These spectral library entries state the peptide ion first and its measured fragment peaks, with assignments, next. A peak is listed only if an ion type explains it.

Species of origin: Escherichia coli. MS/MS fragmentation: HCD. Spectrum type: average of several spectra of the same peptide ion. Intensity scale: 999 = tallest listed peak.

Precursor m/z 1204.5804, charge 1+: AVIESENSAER
86.097  78 (immonium L/I)
112.087  128 (immonium R-17)
171.113  40 (b2)
175.119  999 (y1)
243.135  29 (IE internal)
284.198  40 (b3)
330.166  23 (IES internal)
375.199  93 (y3)
413.240  47 (b4)
462.234  108 (y4)
559.248  102 (y5-17)
576.274  319 (y5)
611.308  25 (b6-18)
629.318  31 (b6)
705.317  33 (y6)
775.326  30 (y7-17)
792.346  343 (y7)
830.393  40 (b8)
1186.568  216 (precursor-18)
1187.557  211 (precursor-17)
P(correct): 99%